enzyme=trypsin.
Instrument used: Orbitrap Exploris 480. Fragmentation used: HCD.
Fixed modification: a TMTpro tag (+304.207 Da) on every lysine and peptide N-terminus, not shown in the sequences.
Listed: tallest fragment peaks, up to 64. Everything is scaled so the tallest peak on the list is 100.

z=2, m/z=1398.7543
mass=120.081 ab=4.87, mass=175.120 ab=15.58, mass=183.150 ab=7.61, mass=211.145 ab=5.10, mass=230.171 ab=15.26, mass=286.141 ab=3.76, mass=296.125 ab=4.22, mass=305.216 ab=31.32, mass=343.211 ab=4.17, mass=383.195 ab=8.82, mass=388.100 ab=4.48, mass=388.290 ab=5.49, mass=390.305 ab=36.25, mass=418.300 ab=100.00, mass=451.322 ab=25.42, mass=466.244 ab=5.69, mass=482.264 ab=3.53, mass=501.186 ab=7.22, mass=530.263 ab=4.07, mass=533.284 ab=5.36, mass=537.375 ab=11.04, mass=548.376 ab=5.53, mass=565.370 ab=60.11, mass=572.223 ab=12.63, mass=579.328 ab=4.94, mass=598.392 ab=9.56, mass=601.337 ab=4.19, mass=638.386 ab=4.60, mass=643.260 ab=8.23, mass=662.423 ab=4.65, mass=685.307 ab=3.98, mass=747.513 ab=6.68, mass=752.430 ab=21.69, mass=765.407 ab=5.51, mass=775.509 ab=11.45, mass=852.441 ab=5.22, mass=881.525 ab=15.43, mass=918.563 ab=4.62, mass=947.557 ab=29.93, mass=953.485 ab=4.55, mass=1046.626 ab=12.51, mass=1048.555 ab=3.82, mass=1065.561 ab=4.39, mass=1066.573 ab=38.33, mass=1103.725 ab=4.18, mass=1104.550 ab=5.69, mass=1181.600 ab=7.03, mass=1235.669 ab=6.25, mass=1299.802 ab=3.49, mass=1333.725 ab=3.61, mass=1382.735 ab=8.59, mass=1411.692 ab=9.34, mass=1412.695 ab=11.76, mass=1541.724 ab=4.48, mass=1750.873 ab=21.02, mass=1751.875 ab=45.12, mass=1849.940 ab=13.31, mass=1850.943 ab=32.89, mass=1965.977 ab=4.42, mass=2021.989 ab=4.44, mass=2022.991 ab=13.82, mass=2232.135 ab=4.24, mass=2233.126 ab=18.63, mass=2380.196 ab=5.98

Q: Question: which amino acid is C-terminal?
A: Arginine (R)

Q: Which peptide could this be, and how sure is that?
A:
1. IFPIGDVPLETEDLTSWLYQR (confidence 99%)

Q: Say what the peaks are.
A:
120.081 imm. F
175.120 y1
183.150 internal PI-CO
211.145 internal PI
286.141 internal IGD
305.216 cleaved tag
383.195 internal PIGD
390.305 a1
418.300 b1
466.244 y3
482.264 internal PIGDV
537.375 a2
565.370 b2
579.328 y4
662.423 b3
685.307 internal PLETED
747.513 a4
765.407 y5
775.509 b4
852.441 y6
947.557 b6
953.485 y7
1046.626 b7
1048.555 y8-H2O
1066.573 y8
1181.600 y9
1411.692 y11
1412.695 y11 M+1
1750.873 y14
1849.940 y15
2021.989 y17
2232.135 y19